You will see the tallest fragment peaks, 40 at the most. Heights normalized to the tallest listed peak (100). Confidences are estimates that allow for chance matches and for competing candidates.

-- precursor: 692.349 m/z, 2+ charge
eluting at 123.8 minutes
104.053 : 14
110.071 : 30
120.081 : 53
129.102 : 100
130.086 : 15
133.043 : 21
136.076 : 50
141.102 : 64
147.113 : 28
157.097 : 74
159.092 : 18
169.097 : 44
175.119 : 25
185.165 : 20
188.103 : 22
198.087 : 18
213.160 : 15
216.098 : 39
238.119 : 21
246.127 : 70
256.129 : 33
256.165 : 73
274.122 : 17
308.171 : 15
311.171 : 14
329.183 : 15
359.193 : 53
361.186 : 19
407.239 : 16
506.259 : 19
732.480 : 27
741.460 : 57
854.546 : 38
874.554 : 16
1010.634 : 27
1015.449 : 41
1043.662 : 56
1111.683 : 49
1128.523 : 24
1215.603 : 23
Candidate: PASINFIDMFTK - low, 55%
Marked peaks: 147.11 is y1+, 1215.60 is y10+, 169.10 is b2+, 256.13 is b3+, 129.10 is y1-H2O+, 130.09 is y1-NH3+, 238.12 is b3-H2O+, 141.10 is a2+, 104.05 is Imm-M, 120.08 is Imm-F

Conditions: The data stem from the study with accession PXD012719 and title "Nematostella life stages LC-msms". Species of origin: Nematostella vectensis. Protease used: trypsin. Precursors were fragmented using HCD; instrument: Q Exactive.